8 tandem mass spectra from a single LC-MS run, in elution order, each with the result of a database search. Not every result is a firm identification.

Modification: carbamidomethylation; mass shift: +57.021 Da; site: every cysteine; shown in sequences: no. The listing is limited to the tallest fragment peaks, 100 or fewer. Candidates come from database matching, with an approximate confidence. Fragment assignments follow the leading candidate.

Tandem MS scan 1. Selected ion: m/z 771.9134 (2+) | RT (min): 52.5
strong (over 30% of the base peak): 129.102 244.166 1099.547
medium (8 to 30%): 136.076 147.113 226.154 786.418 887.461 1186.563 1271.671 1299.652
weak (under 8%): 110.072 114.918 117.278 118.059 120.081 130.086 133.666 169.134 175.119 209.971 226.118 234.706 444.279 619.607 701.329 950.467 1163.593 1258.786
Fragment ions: 147.11 -> y1 +K, 244.17 -> y2 +P, 444.28 -> y4 +SL, 1099.55 -> b10, 1186.56 -> b11 +S, 1299.65 -> b12 +L, 129.10 -> y1-H2O, 130.09 -> y1-NH3, 226.15 -> y2-H2O
Best match: [+42.0106]-GPKVKGDM[+15.9949]DISLPK
Probability correct: 0.30
Not ruled out: [+42.0106]-GP[+15.9949]KVKGDMDISLPK, 0.05
The fragments leave the site open.

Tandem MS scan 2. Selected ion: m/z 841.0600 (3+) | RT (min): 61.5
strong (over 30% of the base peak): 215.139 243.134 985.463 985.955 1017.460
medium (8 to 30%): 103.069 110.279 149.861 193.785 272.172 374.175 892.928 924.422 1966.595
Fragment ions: 272.17 -> y2 +PR, 924.42 -> y15(2+), 1017.46 -> y16(2+) +W, 243.13 -> b2 +EL, 374.18 -> b3 +M, 985.46 -> y8-NH3, 215.14 -> a2
Best match: ELMLWM[+15.9949]DEVNLQMDAQERPR isolated at M+1
Probability correct: 0.50
Not ruled out: ELMLWMDEVNLQM[+15.9949]DAQERPR isolated at M+1, 0.40
The fragments leave the site open.

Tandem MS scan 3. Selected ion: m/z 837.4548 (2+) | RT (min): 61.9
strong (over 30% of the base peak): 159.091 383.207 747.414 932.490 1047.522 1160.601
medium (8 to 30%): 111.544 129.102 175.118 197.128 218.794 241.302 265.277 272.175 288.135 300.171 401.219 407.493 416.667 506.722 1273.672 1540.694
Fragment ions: 175.12 -> y1 +R, 747.41 -> y6, 932.49 -> y8 +GQ, 1047.52 -> y9 +N[+0.9840], 1160.60 -> y10 +L, 1273.67 -> y11 +L, 401.22 -> b3 +ITW, 197.13 -> b2-H2O, 383.21 -> b3-H2O, 272.18 -> internal-WL-CO, 288.14 -> internal-TW, 300.17 -> internal-WL, 159.09 -> imm W
Best match: ITWLLN[+0.9840]GQPIQYAR
Probability correct: 0.90
Not ruled out: none close
Modifications: deamidation on N6
Elemental formula: C78H120N20O21
Monoisotopic mass: 1672.8937 Da
Bond coverage: 6 of 13
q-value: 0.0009

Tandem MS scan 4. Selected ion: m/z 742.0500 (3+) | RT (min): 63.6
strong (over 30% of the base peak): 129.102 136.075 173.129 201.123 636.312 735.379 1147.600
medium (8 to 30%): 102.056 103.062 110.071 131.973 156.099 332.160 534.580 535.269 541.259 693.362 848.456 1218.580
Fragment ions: 535.27 -> y4, 636.31 -> y5 +T, 735.38 -> y6 +V, 848.46 -> y7 +L, 1147.60 -> y10 +GEL, 201.12 -> b2 +TV, 332.16 -> b3 +M, 173.13 -> a2, 102.06 -> imm E
Best match: TVMVDDSKTVGELLVTICSR isolated at M+1
Probability correct: 0.90
Not ruled out: none close
Modifications: only the fixed ones
Elemental formula: C93H163N25O33S2
Monoisotopic mass: 2222.1287 Da
Bond coverage: 7 of 19
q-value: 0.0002

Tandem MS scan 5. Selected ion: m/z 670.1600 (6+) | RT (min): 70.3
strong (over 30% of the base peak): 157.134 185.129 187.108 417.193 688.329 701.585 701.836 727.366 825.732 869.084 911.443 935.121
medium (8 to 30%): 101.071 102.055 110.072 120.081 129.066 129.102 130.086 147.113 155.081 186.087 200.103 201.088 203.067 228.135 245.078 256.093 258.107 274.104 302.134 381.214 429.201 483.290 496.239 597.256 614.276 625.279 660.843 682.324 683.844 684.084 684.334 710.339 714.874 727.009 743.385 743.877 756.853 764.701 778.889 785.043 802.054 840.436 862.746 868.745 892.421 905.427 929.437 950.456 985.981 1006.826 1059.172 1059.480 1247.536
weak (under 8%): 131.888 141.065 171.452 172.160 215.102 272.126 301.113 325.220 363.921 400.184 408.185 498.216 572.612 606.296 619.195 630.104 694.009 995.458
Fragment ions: 147.11 -> y1 +K, 381.21 -> y3 +SF, 496.24 -> y4 +D, 625.28 -> y5 +E, 417.19 -> y7(2+) +AH, 1247.54 -> y11, 688.33 -> y12(2+) +K, 756.85 -> y13(2+) +H, 802.05 -> y20(3+), 825.73 -> y21(3+) +A, 868.75 -> y22(3+) +E, 892.42 -> y23(3+) +A, 911.44 -> y24(3+) +G, 935.12 -> y25(3+) +A, 1059.17 -> y29(3+), 185.13 -> b2 +AL, 483.29 -> b5 +INA, 727.37 -> b7 +DE, 840.44 -> b8 +L, 129.10 -> y1-H2O, 130.09 -> y1-NH3, 408.19 -> y7-H2O(2+), 710.34 -> b7-NH3, 157.13 -> a2, 129.07 -> internal-AG, 186.09 -> internal-NA, 187.11 -> internal-DV-CO, 200.10 -> internal-AGA, 201.09 -> internal-AE, 203.07 -> internal-SD, 215.10 -> internal-DV, 228.14 -> internal-IN, 245.08 -> internal-DE, 256.09 -> internal-ASD-H2O, 258.11 -> internal-QE, 274.10 -> internal-ASD, 301.11 -> internal-NAD, 302.13 -> internal-SDV, 101.07 -> imm Q, 102.06 -> imm E, 110.07 -> imm H, 120.08 -> imm F, 869.08 -> y22(3+) isotope
Best match: ALINADELASDVAGAEALLDRHQEHKGEIDAHEDSFK isolated at M+1
Probability correct: 0.65
Not ruled out: ALINADELASDVAGAEALLDRHQ[+0.9840]EHKGEIDAHEDSFK, 0.15
A deamidated peptide is hard to tell from a heavier isotope of the unmodified one.

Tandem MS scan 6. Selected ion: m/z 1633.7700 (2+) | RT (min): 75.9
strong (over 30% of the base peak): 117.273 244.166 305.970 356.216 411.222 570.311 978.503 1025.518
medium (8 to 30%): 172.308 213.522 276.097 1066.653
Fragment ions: 244.17 -> y2 +PK, 1025.52 -> y9, 356.22 -> b3 +LLE, 570.31 -> b5 +VD
Best match: LLEVDLDTVPMAEEPEEDVDGLAEYTFPK isolated at M+2
Probability correct: 0.60
Not ruled out: none close

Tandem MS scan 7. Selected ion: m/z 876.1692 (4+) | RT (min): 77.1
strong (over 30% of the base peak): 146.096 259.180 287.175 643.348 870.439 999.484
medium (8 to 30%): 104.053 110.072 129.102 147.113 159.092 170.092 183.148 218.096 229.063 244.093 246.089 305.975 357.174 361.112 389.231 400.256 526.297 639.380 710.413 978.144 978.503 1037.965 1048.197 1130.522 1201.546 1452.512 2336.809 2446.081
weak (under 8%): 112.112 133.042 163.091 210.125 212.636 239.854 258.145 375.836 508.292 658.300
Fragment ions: 147.11 -> y1 +K, 389.23 -> y3 +LE, 526.30 -> y4 +H, 639.38 -> y5 +L, 710.41 -> y6 +A, 870.44 -> y7 +C, 999.48 -> y8 +E, 1130.52 -> y9 +M, 1201.55 -> y10 +A, 658.30 -> y11(2+) +N, 287.18 -> b2 +[+26.0157]-IF, 400.26 -> b3 +L, 643.35 -> b5 +QD, 129.10 -> y1-H2O, 258.15 -> y2-H2O, 508.29 -> y4-H2O, 112.11 -> a1, 259.18 -> a2, 244.09 -> internal-QD, 357.17 -> internal-LQD, 361.11 -> internal-ECA, 104.05 -> imm M, 110.07 -> imm H, 133.04 -> imm C(cam), 159.09 -> imm W
Best match: [+26.0157]-IFLQDIKKPDCDDWESGLNAMECALHLEK
Probability correct: 0.40
Not ruled out: none close

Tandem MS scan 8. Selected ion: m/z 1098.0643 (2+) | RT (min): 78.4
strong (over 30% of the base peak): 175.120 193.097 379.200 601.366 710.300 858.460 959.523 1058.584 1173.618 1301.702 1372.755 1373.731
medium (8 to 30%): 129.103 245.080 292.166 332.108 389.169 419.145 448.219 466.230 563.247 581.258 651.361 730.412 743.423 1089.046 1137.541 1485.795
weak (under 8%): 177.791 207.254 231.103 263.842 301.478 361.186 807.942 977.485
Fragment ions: no ion series assigned
Best match: none found

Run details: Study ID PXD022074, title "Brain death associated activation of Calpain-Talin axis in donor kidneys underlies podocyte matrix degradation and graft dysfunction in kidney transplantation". The sample under study is from Homo sapiens. The sample: run type: fraction series; material: kidney cortex biopsy, pooled; fraction: gel slice 04. For digestion, trypsin was used. Mass spectrometer: Q Exactive HF.